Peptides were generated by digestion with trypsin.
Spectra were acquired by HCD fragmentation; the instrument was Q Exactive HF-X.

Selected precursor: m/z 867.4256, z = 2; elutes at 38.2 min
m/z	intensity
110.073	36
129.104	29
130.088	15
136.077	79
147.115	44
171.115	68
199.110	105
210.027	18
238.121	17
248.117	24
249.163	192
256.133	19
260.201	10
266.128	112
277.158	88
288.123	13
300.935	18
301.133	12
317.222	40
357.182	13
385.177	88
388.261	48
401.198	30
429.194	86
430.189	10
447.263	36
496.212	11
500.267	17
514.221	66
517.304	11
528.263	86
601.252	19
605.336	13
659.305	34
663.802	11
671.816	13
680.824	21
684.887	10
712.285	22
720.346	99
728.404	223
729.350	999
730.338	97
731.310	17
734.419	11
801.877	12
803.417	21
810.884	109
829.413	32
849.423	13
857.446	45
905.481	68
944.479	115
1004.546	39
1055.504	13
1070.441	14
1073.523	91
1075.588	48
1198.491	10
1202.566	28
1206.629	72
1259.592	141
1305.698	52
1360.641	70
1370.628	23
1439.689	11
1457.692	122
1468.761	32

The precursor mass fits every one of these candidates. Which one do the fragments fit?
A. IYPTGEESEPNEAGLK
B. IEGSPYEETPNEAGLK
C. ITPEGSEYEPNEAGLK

IYPTGEESEPNEAGLK, option A. Totals of matched b and y ions: 17 for A, 7 for B and 8 for C.

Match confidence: almost certain
Peak assignments: 129.104 (y1-H2O) | 130.088 (y1-NH3) | 136.077 (immonium Y) | 147.115 (y1) | 171.115 (internal GL) | 199.110 (internal PT) | 238.121 (internal PTG-H2O) | 249.163 (a2) | 256.133 (internal PTG) | 260.201 (y2) | 277.158 (b2) | 288.123 (internal TGE) | 317.222 (y3) | 385.177 (internal PTGE) | 388.261 (y4) | 514.221 (internal PTGEE) | 517.304 (y5) | 528.263 (y10-H2O^2) | 601.252 (internal PTGEES) | 671.816 (y13-H2O^2) | 680.824 (y13^2) | 720.346 (y14-H2O^2) | 728.404 (y7) | 729.350 (y14^2) | 801.877 (y15-H2O^2) | 810.884 (y15^2) | 857.446 (y8) | 944.479 (y9) | 1073.523 (y10) | 1202.566 (y11) | 1259.592 (y12) | 1360.641 (y13) | 1439.689 (y14-H2O) | 1457.692 (y14)